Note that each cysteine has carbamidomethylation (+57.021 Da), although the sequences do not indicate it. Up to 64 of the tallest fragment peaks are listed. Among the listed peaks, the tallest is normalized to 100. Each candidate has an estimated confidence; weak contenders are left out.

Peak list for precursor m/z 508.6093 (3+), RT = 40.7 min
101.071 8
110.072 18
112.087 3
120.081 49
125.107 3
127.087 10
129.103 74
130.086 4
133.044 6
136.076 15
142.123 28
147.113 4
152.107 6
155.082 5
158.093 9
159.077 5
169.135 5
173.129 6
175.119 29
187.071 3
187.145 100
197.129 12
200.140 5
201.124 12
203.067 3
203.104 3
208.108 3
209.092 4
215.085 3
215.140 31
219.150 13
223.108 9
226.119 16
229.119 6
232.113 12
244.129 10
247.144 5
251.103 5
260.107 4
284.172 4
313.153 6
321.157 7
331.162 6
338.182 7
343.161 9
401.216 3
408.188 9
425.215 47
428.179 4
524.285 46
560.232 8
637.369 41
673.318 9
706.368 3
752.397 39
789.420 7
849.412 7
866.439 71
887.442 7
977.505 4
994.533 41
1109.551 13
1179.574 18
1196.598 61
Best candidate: ITISDKNDLVSYR [99%]
Modifications: none | Formula: C66H110N18O23 | Calculated mass: 1522.7991 Da | Matched intensity: 67% | Backbone bonds with an ion: 11 of 12 | Residues whose order the peaks leave open: I1-T2
Labelled peaks:
imm(R-NH3)	112.087
imm(Y)	136.076
y_1-NH3	158.093
int. IS-CO	173.129
y_1	175.119
a_2	187.145
b_2-H2O	197.129
int. IS	201.124
int. SD	203.067
b_2	215.140
int. SY-CO	223.108
int. DL	229.119
int. DK	244.129
int. SY	251.103
int. SDK-H2O	313.153
y_2-NH3	321.157
int. SDK	331.162
y_2	338.182
int. NDL	343.161
y_3-NH3	408.188
y_3	425.215
y_4	524.285
y_5	637.369
y_6	752.397
y_7-NH3	849.412
y_7	866.439
b_8	887.442
y_8-NH3	977.505
y_8	994.533
y_9	1109.551
y_10-NH3	1179.574
y_10	1196.598

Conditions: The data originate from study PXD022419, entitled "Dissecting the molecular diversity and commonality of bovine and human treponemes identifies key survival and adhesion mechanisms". The sample: material: cell pellet. Digestion was done with trypsin. The measurements were made on Q Exactive.